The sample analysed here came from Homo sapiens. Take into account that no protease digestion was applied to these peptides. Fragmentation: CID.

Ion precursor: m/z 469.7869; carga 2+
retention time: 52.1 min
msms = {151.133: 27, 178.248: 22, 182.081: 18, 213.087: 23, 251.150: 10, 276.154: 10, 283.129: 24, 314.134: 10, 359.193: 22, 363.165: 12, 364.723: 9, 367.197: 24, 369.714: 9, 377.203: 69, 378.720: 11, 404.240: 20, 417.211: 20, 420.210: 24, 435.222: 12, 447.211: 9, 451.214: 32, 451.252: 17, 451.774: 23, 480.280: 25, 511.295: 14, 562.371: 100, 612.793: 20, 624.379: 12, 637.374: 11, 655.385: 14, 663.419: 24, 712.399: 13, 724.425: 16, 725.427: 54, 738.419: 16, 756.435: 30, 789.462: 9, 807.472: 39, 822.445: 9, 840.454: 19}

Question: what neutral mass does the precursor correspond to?
937.559 Da, which is the difference m/z − 1.00728 multiplied by 2.

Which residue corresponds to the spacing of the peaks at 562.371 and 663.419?
Gap of 101.048 observed, consistent with residue mass 101.048 for threonine (T).

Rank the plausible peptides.
IHVLVTGSL (99%)

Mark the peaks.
{"b2": 251.150, "y3": 276.154, "y4-H2O": 359.193, "y4": 377.203, "b8^2": 404.240, "b5": 562.371, "b6": 663.419, "b8-H2O": 789.462, "b8": 807.472}

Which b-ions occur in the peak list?
b2, b5, b6 and b8.

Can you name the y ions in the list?
y3 and y4.

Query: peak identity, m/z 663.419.
For m/z 663.419, the assignment is b6: the first 6 residues (IHVLVT), charge 1+.

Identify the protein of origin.
Folylpolyglutamate synthase, mitochondrial (FPGS, Q05932), residues 563 to 571.